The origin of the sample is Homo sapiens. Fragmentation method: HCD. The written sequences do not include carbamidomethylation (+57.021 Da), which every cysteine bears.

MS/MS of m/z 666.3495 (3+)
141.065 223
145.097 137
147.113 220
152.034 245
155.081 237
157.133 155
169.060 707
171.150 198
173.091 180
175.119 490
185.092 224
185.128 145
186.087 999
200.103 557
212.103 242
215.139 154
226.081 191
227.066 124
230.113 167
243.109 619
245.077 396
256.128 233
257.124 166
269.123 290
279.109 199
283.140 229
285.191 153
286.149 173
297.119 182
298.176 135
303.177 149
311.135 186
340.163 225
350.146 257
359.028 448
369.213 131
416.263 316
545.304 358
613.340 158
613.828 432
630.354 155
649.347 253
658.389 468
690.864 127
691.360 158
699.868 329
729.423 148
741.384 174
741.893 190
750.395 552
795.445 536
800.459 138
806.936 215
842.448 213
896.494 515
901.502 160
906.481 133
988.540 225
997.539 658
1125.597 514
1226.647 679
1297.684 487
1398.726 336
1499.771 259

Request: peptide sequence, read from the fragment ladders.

The 3+ precursor at m/z 666.3495 corresponds to a neutral mass of 1996.027 Da.

In the y series, reading runs from the C-terminus and begins at water plus a proton (19.018):
y1 175.119: +156.101 = R
y2 303.177: +128.058 = Q
y3 416.263: +113.086 = L/I
y4 545.304: +129.041 = E
y5 658.389: +113.085 = L/I
y6 795.445: +137.056 = H
y7 896.494: +101.049 = T
y8 997.539: +101.045 = T
y9 1125.597: +128.058 = Q
y10 1226.647: +101.050 = T
y11 1297.684: +71.037 = A
y12 1398.726: +101.042 = T
y13 1499.771: +101.045 = T
Last y ion to whole peptide (MH+): 497.26 = a gap, left open

b ladder as read from the N-terminus, with a proton (1.007) as the base:
b2 186.087: +185.080 = a gap (could be A + N, or G + Q, in either order)
b3 243.109: +57.022 = G

The complement of y 1499.771 lies 255.16 from b 243.109: a gap (could be R + V, in either order)

These singly charged ions give only part of the sequence: (185.080 Da)G(255.16 Da)TTATQTTHLELQR. Read L as L or I.

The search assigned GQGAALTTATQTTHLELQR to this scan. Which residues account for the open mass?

GQ weighs 185.080, for the gap of 185.080.
AAL weighs 255.158, for the gap of 255.16.
Peptide mass: 1996.034 Da (calculated).

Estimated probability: 0.99
Matched peaks:
- int TA-CO, 145.097
- int TA-H2O, 155.081
- int AL-CO, 157.133
- b2-NH3, 169.060
- int TA, 173.091
- y1, 175.119
- int AL, 185.128
- b2, 186.087
- int GAA, 200.103
- int TQ-H2O, 212.103
- int LT, 215.139
- b3-NH3, 226.081
- int TQ, 230.113
- b3, 243.109
- int QGA, 257.124
- y2-NH3, 286.149
- b4-NH3, 297.119
- y2, 303.177
- int TTH, 340.163
- y3, 416.263
- y4, 545.304
- y10++, 613.828
- y11++, 649.347
- y5, 658.389
- y12-H2O++, 690.864
- y12-NH3++, 691.360
- y12++, 699.868
- y13-H2O++, 741.384
- y13-H2O++ 13C, 741.893
- y13++, 750.395
- y6, 795.445
- y14++, 806.936
- y15++, 842.448
- y7, 896.494
- y17++, 906.481
- y8, 997.539
- y9, 1125.597
- y10, 1226.647
- y11, 1297.684
- y12, 1398.726
- y13, 1499.771